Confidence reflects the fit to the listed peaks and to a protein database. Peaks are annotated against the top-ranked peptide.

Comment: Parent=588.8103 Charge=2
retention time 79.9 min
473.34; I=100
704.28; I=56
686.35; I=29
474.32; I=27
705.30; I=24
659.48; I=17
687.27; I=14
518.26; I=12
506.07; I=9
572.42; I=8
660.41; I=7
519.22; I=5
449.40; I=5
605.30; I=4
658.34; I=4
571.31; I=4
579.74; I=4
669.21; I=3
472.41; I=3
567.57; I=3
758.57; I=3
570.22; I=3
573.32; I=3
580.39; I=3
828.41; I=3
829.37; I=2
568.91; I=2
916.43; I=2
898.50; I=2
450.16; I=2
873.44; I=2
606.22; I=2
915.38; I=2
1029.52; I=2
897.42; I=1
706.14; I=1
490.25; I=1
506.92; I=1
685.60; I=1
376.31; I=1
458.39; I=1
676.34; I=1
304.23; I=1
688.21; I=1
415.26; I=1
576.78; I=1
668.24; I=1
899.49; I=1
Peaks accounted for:
y(1) +K(+229.16): 376.31
y(2) +P: 473.34
y(3) +V: 572.42
y(4) +S: 659.48
y(5) +V: 758.57
b(5): 518.26
b(6) +S: 605.30
b(7) +V: 704.28
b(7)-H2O: 686.35
y(2) isotope: 474.32
b(5) isotope: 519.22
y(3) isotope: 573.32
b(6) isotope: 606.22
y(4) isotope: 660.41
b(7)-H2O isotope: 687.27
b(7) isotope: 705.30
Possible sequences:
1. GDMDVSVPK(+229.16), probability 99%
Calculated mass: 1175.6059 Da; Error: +0.1 ppm; From protein: Neuroblast differentiation-associated protein AHNAK (AHNAK, Q09666); Taxon: Homo sapiens; Measured neutral mass: 1175.606 Da

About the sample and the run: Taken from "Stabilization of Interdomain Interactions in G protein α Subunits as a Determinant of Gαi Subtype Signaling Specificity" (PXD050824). The sample under study is from Homo sapiens. The digesting enzyme was trypsin. Fragmentation was carried out by CID, with Orbitrap Fusion as the instrument. Fragments were measured at unit resolution, so match them within 0.5 m/z.